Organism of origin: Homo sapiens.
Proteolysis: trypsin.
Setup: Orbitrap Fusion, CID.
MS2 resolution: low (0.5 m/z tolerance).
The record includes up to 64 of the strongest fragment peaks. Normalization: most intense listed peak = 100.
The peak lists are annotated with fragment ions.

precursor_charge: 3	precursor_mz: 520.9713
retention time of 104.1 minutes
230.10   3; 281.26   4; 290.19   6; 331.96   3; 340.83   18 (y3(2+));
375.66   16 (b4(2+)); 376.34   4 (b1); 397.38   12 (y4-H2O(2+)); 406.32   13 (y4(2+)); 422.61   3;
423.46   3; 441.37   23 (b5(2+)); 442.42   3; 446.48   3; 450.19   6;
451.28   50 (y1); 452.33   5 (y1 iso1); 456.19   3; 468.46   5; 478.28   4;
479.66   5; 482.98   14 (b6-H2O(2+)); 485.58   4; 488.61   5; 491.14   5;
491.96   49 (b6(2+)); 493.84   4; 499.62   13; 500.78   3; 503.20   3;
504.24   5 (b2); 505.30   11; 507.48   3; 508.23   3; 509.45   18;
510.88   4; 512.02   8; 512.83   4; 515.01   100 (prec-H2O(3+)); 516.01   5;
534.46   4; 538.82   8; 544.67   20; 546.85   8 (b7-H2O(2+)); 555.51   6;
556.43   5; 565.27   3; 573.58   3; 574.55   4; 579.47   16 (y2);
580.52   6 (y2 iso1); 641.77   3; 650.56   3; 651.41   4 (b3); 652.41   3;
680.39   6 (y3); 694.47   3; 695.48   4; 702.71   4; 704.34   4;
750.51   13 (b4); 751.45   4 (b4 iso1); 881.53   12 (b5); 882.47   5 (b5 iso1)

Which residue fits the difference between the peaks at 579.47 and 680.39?
The distance between the peaks is 100.92, which fits the residue mass of threonine (T), 101.05.

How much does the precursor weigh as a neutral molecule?
Result 1559.892 Da; calc: (m/z − 1.00728) × 3.

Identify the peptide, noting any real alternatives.
#1 (+304.21)-AQFVMTQK(+304.21): secure

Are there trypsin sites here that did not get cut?
Count: 0.